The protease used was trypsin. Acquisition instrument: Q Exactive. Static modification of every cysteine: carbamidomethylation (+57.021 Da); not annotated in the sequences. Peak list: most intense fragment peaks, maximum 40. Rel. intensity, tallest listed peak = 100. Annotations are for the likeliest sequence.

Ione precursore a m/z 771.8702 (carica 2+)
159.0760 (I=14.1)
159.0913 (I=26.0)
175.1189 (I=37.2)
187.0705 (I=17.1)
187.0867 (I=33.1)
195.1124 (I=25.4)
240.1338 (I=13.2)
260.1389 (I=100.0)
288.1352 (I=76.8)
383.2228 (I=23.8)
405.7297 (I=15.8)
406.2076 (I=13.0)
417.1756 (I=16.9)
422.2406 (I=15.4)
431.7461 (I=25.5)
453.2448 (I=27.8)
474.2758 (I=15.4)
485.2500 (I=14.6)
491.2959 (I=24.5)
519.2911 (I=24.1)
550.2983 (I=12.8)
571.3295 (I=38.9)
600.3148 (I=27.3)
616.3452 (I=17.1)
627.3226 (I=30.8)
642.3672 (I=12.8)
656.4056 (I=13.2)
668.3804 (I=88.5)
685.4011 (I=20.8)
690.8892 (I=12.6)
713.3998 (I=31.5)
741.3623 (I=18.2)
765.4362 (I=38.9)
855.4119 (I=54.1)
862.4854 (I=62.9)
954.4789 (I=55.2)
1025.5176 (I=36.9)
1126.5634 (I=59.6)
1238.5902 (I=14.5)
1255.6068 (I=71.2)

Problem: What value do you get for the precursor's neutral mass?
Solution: The expression (m/z − 1.00728) × 2 evaluates to 1541.726 Da.

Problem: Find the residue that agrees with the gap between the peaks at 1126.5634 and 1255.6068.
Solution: The interval measures 129.0434 and matches glutamate (E), residue mass 129.0426.

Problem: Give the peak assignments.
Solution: 175.1189 is y1 +R; 485.2500 is y3 +YF; 627.3226 is y5 +AA; 741.3623 is y6 +N; 855.4119 is y7 +N; 954.4789 is y8 +V; 1025.5176 is y9 +A; 1126.5634 is y10 +T; 1255.6068 is y11 +E; 288.1352 is b2 +TW; 417.1756 is b3 +E; 1238.5902 is y11-NH3; 260.1389 is a2; 159.0913 is Imm-W

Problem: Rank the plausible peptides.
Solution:
  TWETAVNNAAYFR (confidence 0.99)

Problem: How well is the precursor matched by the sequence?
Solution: With a calculated m/z of 771.8704, the error comes to -0.3 ppm.

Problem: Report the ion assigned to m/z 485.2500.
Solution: Ion: y3. m/z: 485.2500. Corresponds to the last 3 residues (YFR), charge 1+.

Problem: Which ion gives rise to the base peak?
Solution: m/z 260.1389: a2, the first 2 residues (TW), charge 1+, minus CO.